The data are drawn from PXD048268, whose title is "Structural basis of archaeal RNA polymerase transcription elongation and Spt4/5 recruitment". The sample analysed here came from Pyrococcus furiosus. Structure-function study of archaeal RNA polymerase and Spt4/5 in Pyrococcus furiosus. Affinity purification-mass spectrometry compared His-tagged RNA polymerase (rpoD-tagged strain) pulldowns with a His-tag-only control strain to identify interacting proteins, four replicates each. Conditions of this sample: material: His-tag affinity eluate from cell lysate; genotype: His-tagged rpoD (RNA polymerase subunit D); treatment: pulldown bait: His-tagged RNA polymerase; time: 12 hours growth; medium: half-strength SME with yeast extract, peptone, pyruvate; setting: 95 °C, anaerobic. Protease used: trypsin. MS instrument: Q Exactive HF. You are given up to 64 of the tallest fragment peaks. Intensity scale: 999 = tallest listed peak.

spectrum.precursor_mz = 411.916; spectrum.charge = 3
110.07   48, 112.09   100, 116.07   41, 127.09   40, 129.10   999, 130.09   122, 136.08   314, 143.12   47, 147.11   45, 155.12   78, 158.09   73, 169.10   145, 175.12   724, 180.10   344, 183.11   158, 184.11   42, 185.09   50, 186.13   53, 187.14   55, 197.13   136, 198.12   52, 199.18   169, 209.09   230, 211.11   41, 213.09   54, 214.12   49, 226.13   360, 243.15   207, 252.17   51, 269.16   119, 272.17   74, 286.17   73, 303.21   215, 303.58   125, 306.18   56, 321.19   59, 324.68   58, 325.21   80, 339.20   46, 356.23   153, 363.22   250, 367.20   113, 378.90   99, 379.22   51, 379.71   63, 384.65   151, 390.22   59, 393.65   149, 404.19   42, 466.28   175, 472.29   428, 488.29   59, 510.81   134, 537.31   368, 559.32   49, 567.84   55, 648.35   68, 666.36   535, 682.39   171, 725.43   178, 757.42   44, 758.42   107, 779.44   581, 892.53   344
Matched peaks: {"112.09": "immonium R-NH3", "136.08": "immonium Y", "158.09": "y1-NH3", "175.12": "y1", "186.13": "a2", "214.12": "b2", "269.16": "y4++", "303.21": "y2", "324.68": "y5-H2O++", "356.23": "NKL internal", "390.22": "y6++", "466.28": "y3", "510.81": "y8++", "537.31": "y4", "567.84": "y9++", "648.35": "y5-H2O", "666.36": "y5", "779.44": "y6", "892.53": "y7"}
Top candidate: VNKLIEAYKR (high)
Theoretical neutral mass: 1232.7241 Da; Explained intensity: 41%; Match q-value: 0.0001; Observed mass: 1232.726 Da; Order taken from the database: none